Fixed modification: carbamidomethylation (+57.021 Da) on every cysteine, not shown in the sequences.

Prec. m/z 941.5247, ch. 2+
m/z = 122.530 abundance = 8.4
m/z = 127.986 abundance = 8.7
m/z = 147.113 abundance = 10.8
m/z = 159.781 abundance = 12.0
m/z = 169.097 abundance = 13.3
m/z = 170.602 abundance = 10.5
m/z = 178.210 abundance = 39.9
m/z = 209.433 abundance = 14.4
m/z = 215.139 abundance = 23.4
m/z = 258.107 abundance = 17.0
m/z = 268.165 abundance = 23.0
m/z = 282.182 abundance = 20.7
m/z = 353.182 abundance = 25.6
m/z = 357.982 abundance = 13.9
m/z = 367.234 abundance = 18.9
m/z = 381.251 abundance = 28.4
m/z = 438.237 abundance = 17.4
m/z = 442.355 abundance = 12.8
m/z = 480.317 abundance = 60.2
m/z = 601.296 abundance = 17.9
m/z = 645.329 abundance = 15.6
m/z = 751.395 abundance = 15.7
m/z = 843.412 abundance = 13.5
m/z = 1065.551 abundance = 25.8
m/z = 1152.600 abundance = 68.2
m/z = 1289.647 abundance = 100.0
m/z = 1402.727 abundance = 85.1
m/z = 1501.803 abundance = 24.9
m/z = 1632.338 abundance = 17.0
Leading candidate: LPAVVIHSFTGSVEQGLK
Estimated probability: 90%
Close rivals: none
Chemical formula: C86H140N22O25 | Mass error: -0.6 ppm | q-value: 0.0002 | Residues the ladder does not order: L1-A3, F9-L17
Matched peaks: 147.113 -> y1 | 1065.551 -> y10 | 1152.600 -> y11 | 1289.647 -> y12 | 645.329 -> y12²⁺ | 1402.727 -> y13 | 1501.803 -> y14 | 751.395 -> y14²⁺ | 282.182 -> b3 | 381.251 -> b4 | 480.317 -> b5 | 169.097 -> int PA | 258.107 -> int EQ | 268.165 -> int PAV | 367.234 -> int PAVV

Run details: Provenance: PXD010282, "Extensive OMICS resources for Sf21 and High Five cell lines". Organisms in this study: Spodoptera frugiperda and Trichoplusia ni. The sample: strain: High Five; material: cells; extract: tryptic peptides, high pH reversed-phase prefractionated; method: MaxQuant Andromeda peak list, HCD FTMS. Proteolytic enzyme: trypsin. Fragment peaks have been charge-reduced to 1+ wherever their charge could be determined.